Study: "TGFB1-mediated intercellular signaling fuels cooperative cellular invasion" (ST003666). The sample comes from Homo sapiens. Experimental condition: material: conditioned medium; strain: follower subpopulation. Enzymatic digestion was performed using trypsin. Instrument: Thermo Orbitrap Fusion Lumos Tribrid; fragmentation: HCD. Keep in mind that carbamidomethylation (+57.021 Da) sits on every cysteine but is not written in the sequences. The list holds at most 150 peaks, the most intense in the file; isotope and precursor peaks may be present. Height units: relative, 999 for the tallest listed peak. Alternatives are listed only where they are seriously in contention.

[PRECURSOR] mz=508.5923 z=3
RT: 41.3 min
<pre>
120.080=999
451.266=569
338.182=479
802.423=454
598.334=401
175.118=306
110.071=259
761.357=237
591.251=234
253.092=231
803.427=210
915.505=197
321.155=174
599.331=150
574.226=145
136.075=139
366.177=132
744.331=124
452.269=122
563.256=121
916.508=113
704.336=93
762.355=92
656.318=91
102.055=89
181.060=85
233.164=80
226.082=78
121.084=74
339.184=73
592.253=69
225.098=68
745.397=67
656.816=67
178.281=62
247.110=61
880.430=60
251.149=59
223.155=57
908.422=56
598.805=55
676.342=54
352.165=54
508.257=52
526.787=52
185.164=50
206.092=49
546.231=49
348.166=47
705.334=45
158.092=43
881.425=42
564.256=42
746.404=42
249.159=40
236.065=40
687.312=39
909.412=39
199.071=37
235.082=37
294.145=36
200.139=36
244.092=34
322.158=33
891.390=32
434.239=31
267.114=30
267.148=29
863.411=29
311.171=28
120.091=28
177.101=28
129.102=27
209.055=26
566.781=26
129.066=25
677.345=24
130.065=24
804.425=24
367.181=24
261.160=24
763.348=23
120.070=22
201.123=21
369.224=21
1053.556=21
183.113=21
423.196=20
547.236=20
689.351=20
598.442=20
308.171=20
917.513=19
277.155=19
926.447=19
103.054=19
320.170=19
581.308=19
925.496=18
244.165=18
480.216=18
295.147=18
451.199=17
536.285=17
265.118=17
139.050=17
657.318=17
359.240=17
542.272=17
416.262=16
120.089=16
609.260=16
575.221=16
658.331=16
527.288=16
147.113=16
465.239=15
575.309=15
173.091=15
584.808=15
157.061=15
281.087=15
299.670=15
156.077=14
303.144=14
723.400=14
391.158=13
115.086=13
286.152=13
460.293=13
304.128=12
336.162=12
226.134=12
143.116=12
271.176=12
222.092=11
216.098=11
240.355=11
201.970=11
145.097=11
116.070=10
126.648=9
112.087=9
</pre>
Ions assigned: 102.055 a1, 110.071 immonium H, 112.087 immonium R-17, 120.080 immonium F, 121.084 immonium F isotope, 136.075 immonium Y, 158.092 y1-17, 175.118 y1, 216.098 a2, 223.155 internal-HL-28, 225.098 internal-DH-28, 226.082 b2-18, 226.134 y3(2+), 233.164 internal-FI-28, 244.092 b2, 249.159 internal-IY-28, 251.149 internal-HL, 253.092 internal-DH, 261.160 internal-FI, 277.155 internal-IY, 299.670 y4(2+), 308.171 internal-HLG, 320.170 y2-18, 321.155 y2-17, 322.158 y2-17 isotope, 338.182 y2, 339.184 y2 isotope, 352.165 internal-GFF, 366.177 internal-IDH, 367.181 internal-IDH isotope, 423.196 internal-DHLG, 434.239 y3-17, 451.266 y3, 452.269 y3 isotope, 480.216 internal-NIDH, 526.787 y8(2+), 527.288 y8(2+) isotope, 581.308 y4-17, 591.251 b5-18, 592.253 b5-18 isotope, 598.334 y4, 609.260 b5, 689.351 y11-17(2+), 704.336 b6-18, 705.334 b6-18 isotope, 745.397 y5, 746.404 y5 isotope, 761.357 b7-18, 762.355 b7-18 isotope, 802.423 y6, 803.427 y6 isotope, 804.425 y6 2nd isotope, 908.422 b8-18, 909.412 b8-17, 915.505 y7, 916.508 y7 isotope, 917.513 y7 2nd isotope
Top hit: ENIDHLGFFIYR, probability 99%
PTMs: none
Chemical formula: C72H102N18O19
Calculated monoisotopic mass: 1522.7569 Da
Precursor mass error: -1.2 ppm
Matched intensity: 72%
Backbone bonds with an ion: 9 of 11
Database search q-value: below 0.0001
Organism: Homo sapiens
Observed mass: 1522.755 Da